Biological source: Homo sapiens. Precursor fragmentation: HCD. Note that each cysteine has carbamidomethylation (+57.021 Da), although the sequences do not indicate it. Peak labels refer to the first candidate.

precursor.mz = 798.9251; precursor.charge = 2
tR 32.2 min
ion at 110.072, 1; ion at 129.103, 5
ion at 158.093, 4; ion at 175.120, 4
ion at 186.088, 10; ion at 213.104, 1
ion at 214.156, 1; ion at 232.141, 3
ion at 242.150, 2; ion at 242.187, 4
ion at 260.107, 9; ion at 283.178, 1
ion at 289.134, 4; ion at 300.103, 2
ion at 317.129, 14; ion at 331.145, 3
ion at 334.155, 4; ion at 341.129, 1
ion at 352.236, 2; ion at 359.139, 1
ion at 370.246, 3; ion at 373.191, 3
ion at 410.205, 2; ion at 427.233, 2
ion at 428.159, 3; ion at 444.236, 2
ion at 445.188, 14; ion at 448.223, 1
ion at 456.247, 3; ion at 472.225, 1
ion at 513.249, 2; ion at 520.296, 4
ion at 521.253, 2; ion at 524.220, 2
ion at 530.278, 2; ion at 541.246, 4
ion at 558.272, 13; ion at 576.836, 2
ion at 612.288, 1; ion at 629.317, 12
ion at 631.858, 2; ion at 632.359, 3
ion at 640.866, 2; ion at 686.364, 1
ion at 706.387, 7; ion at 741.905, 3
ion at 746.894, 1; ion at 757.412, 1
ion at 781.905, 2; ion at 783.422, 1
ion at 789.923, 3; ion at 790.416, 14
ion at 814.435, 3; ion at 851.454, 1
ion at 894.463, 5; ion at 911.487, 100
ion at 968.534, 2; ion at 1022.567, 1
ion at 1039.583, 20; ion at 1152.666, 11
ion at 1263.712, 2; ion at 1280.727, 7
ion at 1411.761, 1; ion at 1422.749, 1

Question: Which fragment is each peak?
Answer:
  175.120 y1 +R
  629.317 y5
  757.412 y6 +K
  814.435 y7 +G
  911.487 y8 +P
  456.247 y8++
  1039.583 y9 +K
  520.296 y9++
  1152.666 y10 +L
  576.836 y10++
  1280.727 y11 +Q
  640.866 y11++
  1411.761 y12 +M
  706.387 y12++
  741.905 y13++ +A
  186.088 b2 +NA
  317.129 b3 +M
  445.188 b4 +Q
  558.272 b5 +L
  686.364 b6 +K
  783.422 b7 +P
  968.534 b9 +GK
  612.288 y5-NH3
  894.463 y8-NH3
  632.359 y11-NH3++
  300.103 b3-NH3
  428.159 b4-NH3
  541.246 b5-NH3
  158.093 a2
  289.134 a3
  530.278 a5
  789.923 precursor-H2O++
  790.416 precursor-NH3++
  214.156 internal QL-CO
  242.150 internal QL
  242.187 internal LK
  260.107 internal MQ
  283.178 internal KPG
  331.145 internal AMQ
  370.246 internal QLK
  373.191 internal MQL

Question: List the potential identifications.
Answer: NAMQLKPGKPNGWR, 0.99

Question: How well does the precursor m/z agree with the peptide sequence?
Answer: The calculated m/z is 798.9250, so the error is +0.1 ppm.

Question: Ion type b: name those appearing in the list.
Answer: b2, b3, b4, b5, b6, b7 and b9.

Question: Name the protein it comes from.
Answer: ADP-ribosylhydrolase ARH1 (ADPRH, P54922), residues 106 to 119.

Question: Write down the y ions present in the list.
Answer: y1, y5, y6, y7, y8, y9, y10, y11, y12 and y13.